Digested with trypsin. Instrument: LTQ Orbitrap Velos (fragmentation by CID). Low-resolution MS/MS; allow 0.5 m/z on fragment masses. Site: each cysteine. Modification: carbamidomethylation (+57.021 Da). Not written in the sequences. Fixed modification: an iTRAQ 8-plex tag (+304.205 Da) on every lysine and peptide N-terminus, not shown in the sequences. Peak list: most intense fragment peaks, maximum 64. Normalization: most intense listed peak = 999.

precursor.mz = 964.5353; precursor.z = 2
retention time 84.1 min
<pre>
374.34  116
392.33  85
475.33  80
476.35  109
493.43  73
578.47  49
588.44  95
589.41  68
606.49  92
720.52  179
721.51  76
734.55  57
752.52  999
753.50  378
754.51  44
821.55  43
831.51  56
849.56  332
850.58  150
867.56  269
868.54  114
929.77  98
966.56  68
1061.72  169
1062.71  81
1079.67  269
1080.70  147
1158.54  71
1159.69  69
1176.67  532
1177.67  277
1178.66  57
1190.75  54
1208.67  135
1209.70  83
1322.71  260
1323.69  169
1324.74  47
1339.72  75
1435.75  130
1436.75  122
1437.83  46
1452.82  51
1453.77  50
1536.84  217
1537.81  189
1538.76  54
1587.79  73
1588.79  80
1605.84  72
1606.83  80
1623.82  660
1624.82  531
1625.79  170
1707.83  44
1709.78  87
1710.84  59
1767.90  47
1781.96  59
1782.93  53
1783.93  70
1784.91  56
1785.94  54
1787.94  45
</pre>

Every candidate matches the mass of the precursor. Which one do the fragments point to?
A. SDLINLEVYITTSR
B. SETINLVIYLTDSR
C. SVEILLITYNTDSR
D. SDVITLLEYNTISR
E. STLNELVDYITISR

E

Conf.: 99%
Labelled peaks: y4 476.35, y6 752.52, y7 867.56, y8 966.56, y9 1079.67, y10 1208.67, y11 1322.71, y12 1435.75, y13 1536.84, b1 392.33, b2 493.43, b3 606.49, b4 720.52, b5 849.56, b7 1061.72, b8 1176.67, b9 1339.72, b10 1452.82, y6-18 734.55, y10-18 1190.75, b2-18 475.33, b3-18 588.44, b5-18 831.51, b8-18 1158.54, a3 578.47, a5 821.55, b4 13C 721.51, y6 13C 753.50, b5 13C 850.58, y7 13C 868.54, b7 13C 1062.71, y9 13C 1080.70, b8 13C 1177.67, y10 13C 1209.70, y11 13C 1323.69, y12 13C 1436.75, b10 13C 1453.77, y13 13C 1537.81